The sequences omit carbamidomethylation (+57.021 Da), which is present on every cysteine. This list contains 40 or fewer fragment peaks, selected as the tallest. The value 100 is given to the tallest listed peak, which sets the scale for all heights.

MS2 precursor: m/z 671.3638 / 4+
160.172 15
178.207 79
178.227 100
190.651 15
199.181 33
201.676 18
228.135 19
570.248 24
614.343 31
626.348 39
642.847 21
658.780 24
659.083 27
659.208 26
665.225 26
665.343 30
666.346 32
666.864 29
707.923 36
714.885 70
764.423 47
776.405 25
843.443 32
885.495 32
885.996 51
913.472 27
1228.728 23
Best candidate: KVQAAQSEAK[GG]VVSQYHELVVQAR
Confidence: likely
Also possible: K[GG]VQAAQSEAKVVSQYHELVVQAR - unlikely
From protein: MICOS complex subunit MIC60 (IMMT, Q16891)
Position in protein: 344-366
Protein's organism: Homo sapiens
Assignments under the best match: {"714.885": "y12++", "885.996": "y14++ isotope", "764.423": "y13++", "885.495": "y14++", "614.343": "y15+++", "665.343": "y11++", "666.864": "p-H2O++++", "913.472": "b9+", "776.405": "y20+++"}

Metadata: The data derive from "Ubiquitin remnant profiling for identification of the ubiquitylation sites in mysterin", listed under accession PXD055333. The sample was taken from Homo sapiens. The sample: strain: HEK293T; material: cells; extract: K-ε-GG ubiquitin remnant peptide enrichment. Digestion enzyme: trypsin. Acquisition details: instrument Orbitrap Fusion Lumos, fragmentation HCD.